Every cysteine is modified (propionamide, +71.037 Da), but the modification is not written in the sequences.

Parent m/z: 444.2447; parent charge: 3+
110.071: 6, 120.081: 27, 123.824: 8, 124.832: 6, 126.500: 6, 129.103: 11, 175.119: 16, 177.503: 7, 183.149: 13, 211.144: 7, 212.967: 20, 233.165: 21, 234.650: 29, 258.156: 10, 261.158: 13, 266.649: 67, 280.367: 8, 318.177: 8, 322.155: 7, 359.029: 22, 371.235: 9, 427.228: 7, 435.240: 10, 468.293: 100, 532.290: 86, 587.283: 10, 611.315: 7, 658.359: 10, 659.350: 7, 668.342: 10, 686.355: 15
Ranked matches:
#1 FLVGPDGIPIM[Oxidation]R	confident, 99%
PTMs: oxidation on M11
Calculated mass: 1329.7115 Da
Precursor mass error: +0.6 ppm
Share of listed intensity explained: 77%
Organism: Bos taurus
Order not shown by the fragments: F1-L2, V3-G7
Fragment annotation: 120.081 = immonium F; 175.119 = y1; 183.149 = internal-IP-CO; 211.144 = internal-IP; 233.165 = a2; 234.650 = y4-CH4SO++; 258.156 = y2-CH4SO; 261.158 = b2; 266.649 = y4++; 322.155 = y2; 435.240 = y3; 468.293 = y4-CH4SO; 532.290 = y4; 611.315 = b6-H2O; 658.359 = a7; 668.342 = b7-H2O; 686.355 = b7

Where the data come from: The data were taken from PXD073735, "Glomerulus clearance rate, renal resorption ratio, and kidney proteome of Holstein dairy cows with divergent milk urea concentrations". The sample originates from Bos taurus. Sample conditions: strain: German Holstein; material: kidney cortex and medulla; medium: total mixed ration, 15% crude protein. Enzymatic digestion was performed using trypsin. Spectrometer: Q Exactive HF.